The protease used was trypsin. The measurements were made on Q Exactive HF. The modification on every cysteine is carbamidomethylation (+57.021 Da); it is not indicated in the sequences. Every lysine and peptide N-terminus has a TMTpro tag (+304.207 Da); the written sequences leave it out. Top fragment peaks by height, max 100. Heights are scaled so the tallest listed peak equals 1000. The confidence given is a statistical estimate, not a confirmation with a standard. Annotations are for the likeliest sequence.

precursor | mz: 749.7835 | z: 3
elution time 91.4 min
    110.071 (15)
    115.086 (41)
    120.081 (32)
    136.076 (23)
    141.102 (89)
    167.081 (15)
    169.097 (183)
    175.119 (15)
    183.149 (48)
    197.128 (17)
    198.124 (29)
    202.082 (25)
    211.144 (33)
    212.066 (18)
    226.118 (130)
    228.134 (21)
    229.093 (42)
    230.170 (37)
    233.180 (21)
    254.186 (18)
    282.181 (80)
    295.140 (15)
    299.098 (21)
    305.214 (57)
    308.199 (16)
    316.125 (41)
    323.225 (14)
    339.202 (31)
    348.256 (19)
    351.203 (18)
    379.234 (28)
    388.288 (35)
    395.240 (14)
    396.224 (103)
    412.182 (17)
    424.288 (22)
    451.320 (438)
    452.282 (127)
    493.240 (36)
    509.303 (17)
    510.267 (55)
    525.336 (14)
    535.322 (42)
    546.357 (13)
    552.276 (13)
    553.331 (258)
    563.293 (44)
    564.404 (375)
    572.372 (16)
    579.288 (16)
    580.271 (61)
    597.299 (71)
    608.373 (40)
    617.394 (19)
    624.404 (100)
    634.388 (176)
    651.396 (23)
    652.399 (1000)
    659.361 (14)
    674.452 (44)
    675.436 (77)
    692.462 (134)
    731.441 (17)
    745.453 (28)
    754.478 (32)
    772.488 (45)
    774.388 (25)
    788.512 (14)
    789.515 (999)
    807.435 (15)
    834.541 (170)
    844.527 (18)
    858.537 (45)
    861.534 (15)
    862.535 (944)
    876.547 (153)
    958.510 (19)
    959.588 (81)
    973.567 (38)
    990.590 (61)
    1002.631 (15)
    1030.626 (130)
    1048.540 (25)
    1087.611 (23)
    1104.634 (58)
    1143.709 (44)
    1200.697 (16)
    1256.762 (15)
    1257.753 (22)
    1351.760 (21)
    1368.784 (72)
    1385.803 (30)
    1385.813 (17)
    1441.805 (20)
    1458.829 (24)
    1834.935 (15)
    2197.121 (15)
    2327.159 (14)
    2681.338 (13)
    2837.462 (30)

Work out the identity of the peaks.
451.32 = y1 +K | 564.40 = y2 +L | 692.46 = y3 +Q | 789.52 = y4 +P | 876.55 = y5 +S | 990.59 = y6 +N | 1104.63 = y7 +N | 1385.80 = y10 +PAL | 452.28 = b1 +F | 553.33 = b2 +T | 652.40 = b3 +V | 862.54 = b5 +PI | 959.59 = b6 +P | 1030.63 = b7 +A | 1143.71 = b8 +L | 1257.75 = b9 +N | 1458.83 = b11 +NS | 674.45 = y3-H2O | 675.44 = y3-NH3 | 772.49 = y4-NH3 | 858.54 = y5-H2O | 973.57 = y6-NH3 | 1087.61 = y7-NH3 | 1200.70 = y8-NH3 | 1368.78 = y10-NH3 | 535.32 = b2-H2O | 634.39 = b3-H2O | 731.44 = b4-H2O | 844.53 = b5-H2O | 1441.81 = b11-NH3 | 424.29 = a1 | 525.34 = a2 | 624.40 = a3 | 834.54 = a5 | 1002.63 = a7 | 141.10 = internal PA-CO | 169.10 = internal PA | 183.15 = internal PI-CO | 197.13 = internal VP | 198.12 = internal PQ-CO | 202.08 = internal NS | 211.14 = internal PI | 226.12 = internal PQ | 228.13 = internal LN | 229.09 = internal NN | 282.18 = internal IPA | 308.20 = internal PIP | 316.13 = internal NNS | 339.20 = internal PQL | 379.23 = internal PIPA | 396.22 = internal PALN | 510.27 = internal PALNN | 597.30 = internal PALNNS | 120.08 = F immonium | 305.21 = tag ion

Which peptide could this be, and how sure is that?
1. FTVPIPALNNSPQLK	firm
Likely interfering peptide: QLAQMGDLEAIDVAQWR/3 at m/z 750.06, with 175.12 = y1 | 546.36 = b2 | 617.39 = b3 | 659.36 = y5 | 745.45 = b4 | 774.39 = y6 | 958.51 = y8 | 1048.54 = b7